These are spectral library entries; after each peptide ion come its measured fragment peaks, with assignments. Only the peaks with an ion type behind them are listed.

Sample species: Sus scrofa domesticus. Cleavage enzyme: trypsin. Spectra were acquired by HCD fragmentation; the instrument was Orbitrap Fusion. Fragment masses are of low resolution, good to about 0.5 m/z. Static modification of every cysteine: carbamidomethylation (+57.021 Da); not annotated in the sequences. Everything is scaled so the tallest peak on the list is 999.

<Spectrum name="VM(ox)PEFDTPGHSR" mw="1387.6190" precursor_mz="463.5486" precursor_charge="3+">
<Mz>1046.4 1045.5 917.4 916.5 770.5 769.4 655.3 654.4 572.0 554.3 553.3 536.3 457.2 456.2 399.2 277.2 262.1 247.1 175.1</Mz>
<int>122 282 219 530 116 293 186 625 124 321 999 163 94 332 176 370 184 139 231</int>
<annotation>"y9 isotope" "y9" "y8 isotope" "y8" "y7 isotope" "y7" "y6 isotope" "y6" "y10 2+" "y5 isotope" "y5" "y5-NH3" "y4 isotope" "y4" "y3" "y5 2+" "y2" "b2" "y1"</annotation>
</Spectrum>
Estimated probability: 0.99

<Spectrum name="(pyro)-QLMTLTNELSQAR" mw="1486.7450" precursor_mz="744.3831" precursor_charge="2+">
<Mz>1132.8 1031.8 919.7 918.8 914.6 901.7 818.7 817.7 704.6 703.6 671.6 574.5 552.6 507.6 461.4 458.4 457.3 439.3 374.4 356.3 246.4 197.2 175.1</Mz>
<int>102 208 347 999 54 81 182 440 86 223 66 316 131 61 330 93 345 699 98 213 119 53 123</int>
<annotation>"y10" "y9" "y8 isotope" "y8" "b8" "y8-NH3" "y7 isotope" "y7" "y6 isotope" "y6" "b6" "y5" "b5-H2O" "y9-H2O 2+" "y4" "b4 isotope" "b4" "b4-H2O" "y3" "b3" "y2" "a2" "y1"</annotation>
</Spectrum>
Estimated probability: 0.99

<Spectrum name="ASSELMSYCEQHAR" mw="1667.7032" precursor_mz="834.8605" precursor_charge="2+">
<Mz>1295.5 1294.5 1182.4 1181.4 1051.5 1050.5 964.4 963.4 801.4 800.4 640.3 525.9 511.3 488.2 470.2 383.2 375.1 366.1 357.1 246.2 228.0 175.0 159.0</Mz>
<int>110 201 417 703 473 999 140 499 123 297 117 109 182 139 121 162 226 152 270 191 205 204 91</int>
<annotation>"y10 isotope" "y10" "y9 isotope" "y9" "y8 isotope" "y8" "y7 isotope" "y7" "y6 isotope" "y6" "y5" "y8 2+" "y4" "b5" "b5-H2O" "y3" "b4" "y3-NH3" "b4-H2O" "y2 or b3" "b3-H2O" "y1" "b2"</annotation>
</Spectrum>
Estimated probability: 0.99

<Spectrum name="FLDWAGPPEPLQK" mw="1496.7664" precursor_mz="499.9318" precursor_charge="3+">
<Mz>808.8 712.6 711.7 614.6 596.5 486.5 485.5 388.4 376.3 356.5 275.3 261.2 233.3</Mz>
<int>211 308 669 203 140 286 999 133 145 202 265 134 437</int>
<annotation>"y7" "y6 isotope" "y6" "y5" "y5-H2O" "y4 isotope" "y4" "y3" "b3" "y6 2+" "y2" "b2" "a2"</annotation>
</Spectrum>
Estimated probability: 0.99